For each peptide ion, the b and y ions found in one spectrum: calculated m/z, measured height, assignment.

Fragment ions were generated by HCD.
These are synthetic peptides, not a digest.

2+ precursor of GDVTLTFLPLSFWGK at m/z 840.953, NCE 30
<pre>
147.1128;20 y1
204.1343;90 y2
272.1241;80 b3
373.1718;130 b4
390.2136;190 y3
486.2558;30 b5
537.2820;40 y4
624.3140;80 y5
734.3719;30 b7
737.3981;30 y6
834.4509;999 y7
947.5349;350 y8
1094.6033;290 y9
1195.6510;579 y10
1308.7351;100 y11
1409.7827;30 y12
</pre>

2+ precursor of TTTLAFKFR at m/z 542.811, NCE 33
<pre>
203.1026;230 b2
299.1790;10 y4++
304.1503;60 b3
322.1874;90 y2
334.6976;70 y5++
391.2396;120 y6++
417.2344;20 b4
441.7634;290 y7++
450.2823;140 y3
488.2715;20 b5
492.2873;150 y8++
597.3508;509 y4
668.3879;999 y5
781.4719;509 y6
882.5196;779 y7
983.5673;50 y8
</pre>

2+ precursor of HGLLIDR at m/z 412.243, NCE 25
<pre>
175.1190;230 y1
195.0876;300 b2
308.1717;110 b3
403.2299;250 y3
421.2558;80 b4
516.3140;200 y4
534.3398;40 b5
629.3981;310 y5
649.3668;130 b6
686.4196;999 y6
</pre>

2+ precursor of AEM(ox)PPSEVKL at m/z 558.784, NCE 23
<pre>
132.1019;10 y1
201.0870;120 b2
260.1969;80 y2
348.1224;370 b3
359.2653;30 y3
385.2263;20 y7++
445.1751;10 b4
458.7440;559 y8++
493.2366;10 b9++
523.2654;40 y9++
672.3926;70 y6
758.3026;30 b7
769.4454;999 y7
857.3710;100 b8
916.4808;130 y8
</pre>

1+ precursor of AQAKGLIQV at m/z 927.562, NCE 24
<pre>
200.1030;30 b2
246.1448;20 y2
271.1401;100 b3
399.2350;80 b4
456.2565;70 b5
529.3344;30 y5
569.3406;420 b6
657.4294;180 y6
682.4246;999 b7
728.4665;160 y7
810.4832;470 b8
</pre>

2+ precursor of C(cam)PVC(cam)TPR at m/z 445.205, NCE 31
<pre>
175.1190;140 y1
258.0907;80 b2
267.1287;30 y4++
272.1717;170 y2
316.6629;40 y5++
357.1591;310 b3
365.1892;769 y6++
373.2194;230 y3
517.1898;20 b4
533.2501;999 y4
632.3185;849 y5
729.3712;440 y6
</pre>

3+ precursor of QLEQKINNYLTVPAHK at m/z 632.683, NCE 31
<pre>
147.1128;70 y1
242.1499;70 b2
284.1717;200 y2
355.2088;40 y3
371.1925;60 b3
383.2345;40 y7++
452.2616;999 y4
484.7616;10 b8++
551.3300;200 y5
566.2933;20 b9++
627.3461;170 b5
652.3777;729 y6
673.3591;10 b11++
699.3986;60 y12++
763.4279;20 y13++
765.4617;460 y7
827.9492;90 y14++
884.4912;40 y15++
928.5251;100 y8
968.5160;20 b8
1042.5680;40 y9
1156.6110;50 y10
1269.6949;20 y11
</pre>

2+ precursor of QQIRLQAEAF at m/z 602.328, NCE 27
<pre>
166.0863;999 y1
237.1234;799 y2
257.1244;140 b2
320.2005;30 b5++
366.1660;50 y3
370.2085;30 b3
384.2298;80 b6++
419.7483;100 b7++
437.2031;60 y4
484.2696;460 b8++
519.7881;280 b9++
526.3096;60 b4
565.2617;20 y5
639.3937;120 b5
678.3457;10 y6
767.4523;280 b6
834.4468;130 y7
838.4894;220 b7
947.5309;260 y8
967.5320;619 b8
1038.5691;310 b9
1075.5895;40 y9
</pre>

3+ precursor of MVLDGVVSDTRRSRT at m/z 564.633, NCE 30
<pre>
120.0655;30 y1
231.1162;529 b2
344.2002;50 b3
388.7279;120 y6++
459.2272;40 b4
489.7574;20 y8++
539.2916;80 y9++
588.8258;30 y10++
615.3171;120 b6
617.3365;340 y11++
674.8500;410 y12++
714.3855;20 b7
731.3920;999 y13++
780.9263;160 y14++
</pre>